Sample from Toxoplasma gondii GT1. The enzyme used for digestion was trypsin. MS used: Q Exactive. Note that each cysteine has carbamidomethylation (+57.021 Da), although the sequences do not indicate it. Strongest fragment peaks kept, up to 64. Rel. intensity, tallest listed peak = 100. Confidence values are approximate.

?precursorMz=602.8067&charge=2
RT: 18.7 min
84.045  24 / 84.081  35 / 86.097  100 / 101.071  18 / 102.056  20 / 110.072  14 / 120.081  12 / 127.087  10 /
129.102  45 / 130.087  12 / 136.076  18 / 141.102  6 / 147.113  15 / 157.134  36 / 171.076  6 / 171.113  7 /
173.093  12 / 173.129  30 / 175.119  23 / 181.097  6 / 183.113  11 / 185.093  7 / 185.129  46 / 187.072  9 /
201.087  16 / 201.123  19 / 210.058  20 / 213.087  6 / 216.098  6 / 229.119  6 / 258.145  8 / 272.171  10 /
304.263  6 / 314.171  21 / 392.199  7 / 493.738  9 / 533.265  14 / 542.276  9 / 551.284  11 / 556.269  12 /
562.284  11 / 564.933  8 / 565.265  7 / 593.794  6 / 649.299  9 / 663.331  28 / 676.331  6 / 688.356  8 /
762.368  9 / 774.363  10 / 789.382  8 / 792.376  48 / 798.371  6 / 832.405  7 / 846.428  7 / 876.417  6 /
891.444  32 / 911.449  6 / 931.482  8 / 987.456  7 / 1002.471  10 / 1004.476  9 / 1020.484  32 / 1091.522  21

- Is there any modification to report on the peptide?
  No, none to report.

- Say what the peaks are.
  84.045 -> imm. E-H2O; 84.081 -> imm. K-NH3; 86.097 -> imm. L/I; 102.056 -> imm. E; 129.102 -> y1-H2O; 130.087 -> y1-NH3; 147.113 -> y1; 157.134 -> a2; 173.093 -> int. AT; 185.129 -> b2; 201.087 -> int. AE; 201.123 -> int. EV-CO; 216.098 -> int. TN; 229.119 -> int. EV; 258.145 -> y2-H2O; 314.171 -> b3; 562.284 -> y5; 663.331 -> y6; 774.363 -> y7-H2O; 792.376 -> y7; 891.444 -> y8; 911.449 -> b9-H2O; 1002.471 -> y9-H2O; 1020.484 -> y9; 1091.522 -> y10

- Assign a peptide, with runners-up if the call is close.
  #1 IAEVETNATEK (confidence 99%)